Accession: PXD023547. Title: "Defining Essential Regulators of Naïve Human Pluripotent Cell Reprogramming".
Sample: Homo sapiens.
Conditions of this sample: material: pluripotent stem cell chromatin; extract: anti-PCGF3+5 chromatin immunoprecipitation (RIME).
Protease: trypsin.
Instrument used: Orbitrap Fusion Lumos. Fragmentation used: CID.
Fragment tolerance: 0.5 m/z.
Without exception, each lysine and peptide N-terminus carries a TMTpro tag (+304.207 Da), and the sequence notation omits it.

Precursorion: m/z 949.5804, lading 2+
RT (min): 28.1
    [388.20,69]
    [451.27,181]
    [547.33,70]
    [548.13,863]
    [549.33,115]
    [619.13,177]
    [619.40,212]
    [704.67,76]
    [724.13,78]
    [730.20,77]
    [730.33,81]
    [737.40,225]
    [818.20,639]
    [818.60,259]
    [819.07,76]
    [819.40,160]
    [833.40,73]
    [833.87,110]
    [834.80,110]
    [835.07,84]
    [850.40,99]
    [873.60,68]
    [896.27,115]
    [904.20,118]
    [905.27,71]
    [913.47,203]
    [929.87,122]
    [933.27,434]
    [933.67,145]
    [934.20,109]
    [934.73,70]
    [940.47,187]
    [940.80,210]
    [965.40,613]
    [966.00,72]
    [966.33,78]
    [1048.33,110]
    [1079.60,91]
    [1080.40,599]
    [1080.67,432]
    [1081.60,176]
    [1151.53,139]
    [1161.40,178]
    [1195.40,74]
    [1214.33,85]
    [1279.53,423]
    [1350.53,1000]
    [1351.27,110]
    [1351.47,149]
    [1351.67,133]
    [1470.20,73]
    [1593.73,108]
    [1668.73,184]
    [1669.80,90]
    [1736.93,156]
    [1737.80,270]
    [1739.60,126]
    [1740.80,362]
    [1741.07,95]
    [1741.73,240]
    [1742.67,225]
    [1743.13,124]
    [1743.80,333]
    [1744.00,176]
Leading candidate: KLN[+0.9840]DAQAPK 0.98
Mods: deamidation on N3
Mass error: +0.4 ppm
Matched intensity: 48%
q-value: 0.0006
Protein match: Immunoglobulin G-binding protein A (spa, P38507)
Measured neutral mass: 1897.146 Da
Marked peaks:
mz,ion
1350.53,b7
548.13,y2
818.20,y5
965.40,b3
1080.40,b4
933.27,y6
1279.53,b6
737.40,b1
619.40,y3
940.47,precursor-H2O++
451.27,y1
1161.40,y8
1151.53,b5
1048.33,y7
850.40,b2
724.13,b8++
730.20,y4-NH3
833.40,b2-NH3